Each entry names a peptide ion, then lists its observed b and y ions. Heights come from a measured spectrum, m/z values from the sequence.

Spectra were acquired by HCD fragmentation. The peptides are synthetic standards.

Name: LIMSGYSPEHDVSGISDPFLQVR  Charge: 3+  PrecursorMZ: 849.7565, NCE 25
175.119	7	y(1)
227.175	100	b(2)
274.187	6	y(2)
358.216	13	b(3)
380.229	34	y(6)^2+
402.246	8	y(3)
437.743	5	y(7)^2+
445.248	7	b(4)
481.259	2	y(8)^2+
502.269	3	b(5)
515.330	6	y(4)
537.801	2	y(9)^2+
566.311	1	y(10)^2+
609.828	2	y(11)^2+
615.777	4	b(11)^2+
662.398	6	y(5)
665.311	7	b(12)^2+
708.827	3	b(13)^2+
737.338	9	b(14)^2+
752.365	4	b(7)
759.451	86	y(6)
785.405	6	y(14)^2+
793.880	4	b(15)^2+
837.396	4	b(16)^2+
874.478	19	y(7)
894.909	3	b(17)^2+
898.452	20	y(16)^2+
941.968	17	y(17)^2+
961.510	46	y(8)
1023.500	8	y(18)^2+
1052.011	26	y(19)^2+
1073.512	1	b(20)^2+
1074.594	3	y(9)
1095.527	45	y(20)^2+
1131.616	9	y(10)
1161.047	89	y(21)^2+
1217.589	3	y(22)^2+
1218.648	16	y(11)
1230.546	3	b(11)
1317.716	2	y(12)
1329.614	3	b(12)
1416.646	2	b(13)
1473.668	6	b(14)
1586.752	2	b(15)
1788.811	2	b(17)

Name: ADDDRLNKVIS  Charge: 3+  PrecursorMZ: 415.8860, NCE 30
106.050	51	y(1)
187.071	70	b(2)
219.134	100	y(2)
302.098	4	b(3)
318.202	7	y(3)
415.266	27	y(7)^2+
446.297	4	y(4)
472.780	48	y(8)^2+
514.262	34	b(9)^2+
530.293	88	y(9)^2+
573.226	3	b(5)
587.807	91	y(10)^2+
800.353	4	b(7)

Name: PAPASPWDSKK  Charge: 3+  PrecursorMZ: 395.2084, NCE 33
147.113	30	y(1)
169.097	100	b(2)
181.624	5	y(3)^2+
266.150	16	b(3)
275.208	19	y(2)
332.177	3	y(5)^2+
337.187	28	b(4)
362.240	51	y(3)
380.703	36	y(6)^2+
424.219	55	b(5)
477.267	85	y(4)
508.264	23	y(9)^2+
521.272	14	b(6)
543.783	3	y(10)^2+
663.346	53	y(5)
760.399	48	y(6)
847.431	31	y(7)
918.468	25	y(8)

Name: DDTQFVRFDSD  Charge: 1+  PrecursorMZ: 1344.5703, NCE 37
231.061	64	b(2)
332.109	53	b(3)
460.167	58	b(4)
607.236	66	b(5)
1009.474	22	b(8)
1114.516	100	y(9)
1124.501	51	b(9)
1229.543	62	y(10)

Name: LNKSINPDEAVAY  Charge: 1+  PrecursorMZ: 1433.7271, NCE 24
443.261	2	b(4)
556.345	4	b(5)
670.388	34	b(6)
764.346	31	y(7)
878.389	22	y(8)
882.468	24	b(8)
1011.511	30	b(9)
1078.505	4	y(10)
1082.548	33	b(10)
1181.616	100	b(11)
1206.600	13	y(11)
1252.653	74	b(12)
1320.643	3	y(12)

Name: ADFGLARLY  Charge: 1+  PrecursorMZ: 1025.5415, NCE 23
504.245	1	b(5)
692.409	1	y(6)
731.383	5	b(7)
839.477	100	y(7)
844.468	8	b(8)

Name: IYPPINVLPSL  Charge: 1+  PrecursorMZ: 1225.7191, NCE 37
132.102	2	y(1)
219.134	20	y(2)
277.155	65	b(2)
316.187	100	y(3)
374.207	12	b(3)
429.271	23	y(4)
471.260	43	b(4)
584.344	6	b(5)
698.387	12	b(6)
797.456	28	b(7)
852.519	3	y(8)
910.540	4	b(8)
949.572	41	y(9)

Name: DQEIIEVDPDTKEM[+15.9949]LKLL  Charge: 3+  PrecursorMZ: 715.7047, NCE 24
132.102	25	y(1)
244.093	59	b(2)
245.186	25	y(2)
373.135	75	b(3)
486.219	35	b(4)
599.304	12	b(5)
602.336	27	y(10)^2+
659.850	16	y(11)^2+
709.384	44	y(12)^2+
773.905	53	y(13)^2+
830.447	100	y(14)^2+
886.989	49	y(15)^2+
951.511	59	y(16)^2+
1203.665	11	y(10)

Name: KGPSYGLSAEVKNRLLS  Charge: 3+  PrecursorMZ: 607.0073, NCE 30
106.050	9	y(1)
186.124	11	b(2)
219.134	7	y(2)
352.192	3	b(7)^2+
365.732	27	y(6)^2+
370.208	2	b(4)
395.708	6	b(8)^2+
415.266	54	y(7)^2+
431.227	4	b(9)^2+
479.788	7	y(8)^2+
488.319	6	y(4)
495.748	6	b(10)^2+
515.306	10	y(9)^2+
533.272	5	b(5)
558.822	15	y(10)^2+
590.293	17	b(6)
602.362	73	y(5)
615.364	4	y(11)^2+
643.875	24	y(12)^2+
666.351	3	b(13)^2+
703.377	22	b(7)
725.407	20	y(13)^2+
730.457	65	y(6)
744.402	7	b(14)^2+
768.923	20	y(14)^2+
790.409	19	b(8)
800.944	9	b(15)^2+
817.449	43	y(15)^2+
829.525	28	y(7)
845.960	100	y(16)^2+
857.486	4	b(16)^2+
861.446	27	b(9)
958.568	17	y(8)
990.489	42	b(10)
1029.605	9	y(9)
1089.557	13	b(11)
1116.637	13	y(10)
1229.721	3	y(11)
1286.743	4	y(12)

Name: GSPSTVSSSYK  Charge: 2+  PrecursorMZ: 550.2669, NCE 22
145.061	2	b(2)
147.113	1	y(1)
242.114	1	b(3)
286.140	1	y(5)^2+
310.176	1	y(2)
329.146	1	b(4)
397.208	1	y(3)
430.193	1	b(5)
478.240	100	y(9)^2+
484.240	1	y(4)
521.756	1	y(10)^2+
529.262	1	b(6)
571.272	3	y(5)
616.294	1	b(7)
670.341	3	y(6)
703.326	1	b(8)
771.388	3	y(7)
858.420	3	y(8)
953.421	1	b(10)
955.473	5	y(9)

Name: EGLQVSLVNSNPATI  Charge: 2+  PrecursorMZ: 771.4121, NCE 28
132.102	5	y(1)
187.071	9	b(2)
233.150	83	y(2)
300.155	12	b(3)
401.239	100	y(4)
428.214	35	b(4)
515.282	13	y(5)
527.282	54	b(5)
614.314	16	b(6)
716.357	21	y(7)
727.398	35	b(7)
815.426	15	y(8)
826.467	39	b(8)
940.510	13	b(9)
1015.542	8	y(10)
1141.585	54	b(11)

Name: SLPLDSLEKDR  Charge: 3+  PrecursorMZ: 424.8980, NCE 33
175.119	64	y(1)
201.123	49	b(2)
290.146	16	y(2)
374.203	17	y(6)^2+
418.241	23	y(3)
431.717	33	y(7)^2+
488.259	56	y(8)^2+
536.785	100	y(9)^2+
547.283	26	y(4)
660.367	10	y(5)
747.400	26	y(6)
862.427	70	y(7)
975.511	30	y(8)

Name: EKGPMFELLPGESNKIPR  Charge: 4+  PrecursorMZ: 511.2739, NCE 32
175.119	2	y(1)
193.132	1	y(3)^2+
257.179	1	y(4)^2+
258.145	1	b(2)
272.172	8	y(2)
315.166	1	b(3)
333.186	8	y(9)^3+
357.716	1	y(6)^2+
370.880	1	y(10)^3+
385.256	4	y(3)
410.189	1	b(7)^2+
412.219	1	b(4)
422.238	2	y(7)^2+
450.749	6	y(8)^2+
466.731	1	b(8)^2+
499.275	100	y(9)^2+
513.351	1	y(4)
543.260	2	b(5)
555.817	11	y(10)^2+
612.359	3	y(11)^2+
623.326	1	b(17)^3+
627.394	1	y(5)
638.349	1	y(17)^3+
676.880	1	y(12)^2+
690.328	1	b(6)
714.426	3	y(6)
750.414	1	y(13)^2+
819.371	4	b(7)
843.468	1	y(7)
900.490	4	y(8)
932.455	4	b(8)
997.543	4	y(9)
1045.539	1	b(9)